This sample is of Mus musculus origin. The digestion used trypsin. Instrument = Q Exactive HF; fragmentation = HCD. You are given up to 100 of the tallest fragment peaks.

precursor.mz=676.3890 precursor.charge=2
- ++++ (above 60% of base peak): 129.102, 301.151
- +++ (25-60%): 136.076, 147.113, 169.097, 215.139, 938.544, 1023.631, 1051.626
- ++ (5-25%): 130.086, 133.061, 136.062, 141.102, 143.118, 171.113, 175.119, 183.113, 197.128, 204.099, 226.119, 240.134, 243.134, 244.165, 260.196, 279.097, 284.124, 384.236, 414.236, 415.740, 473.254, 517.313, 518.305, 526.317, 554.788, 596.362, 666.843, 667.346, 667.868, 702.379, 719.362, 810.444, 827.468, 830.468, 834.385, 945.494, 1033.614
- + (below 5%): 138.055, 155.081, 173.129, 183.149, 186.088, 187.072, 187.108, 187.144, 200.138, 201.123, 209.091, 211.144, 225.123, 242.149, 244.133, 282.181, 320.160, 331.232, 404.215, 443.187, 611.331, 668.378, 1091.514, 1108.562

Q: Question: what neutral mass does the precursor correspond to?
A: First m/z − 1.00728, then × 2: 1350.763 Da.

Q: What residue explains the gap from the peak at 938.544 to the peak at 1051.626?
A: The step is 113.082; leucine or isoleucine (L/I) has residue mass 113.084 and matches it.

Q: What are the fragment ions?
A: 133.061 [y(1) +N], 204.099 [y(2) +A], 301.151 [y(3) +P], 414.236 [y(4) +L], 384.236 [b(3) +QVR], 810.444 [b(7)], 938.544 [b(8) +K], 1051.626 [b(9) +L], 526.317 [b(9)++], 186.088 [y(2)-H2O], 187.072 [y(2)-NH3], 284.124 [y(3)-NH3], 1033.614 [b(9)-H2O], 517.313 [b(9)-H2O++], 200.138 [a(2)], 1023.631 [a(9)], 667.868 [precursor-NH3++], 282.181 [internal LPA]

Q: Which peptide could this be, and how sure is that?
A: QVRPVTEKLPAN
How sure: 0.99

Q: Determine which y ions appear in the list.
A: y1, y2, y3 and y4.

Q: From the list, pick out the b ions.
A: b3, b7, b8 and b9.

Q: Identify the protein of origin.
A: V-type proton ATPase catalytic subunit A (Atp6v1a, P50516), residues 213 to 224.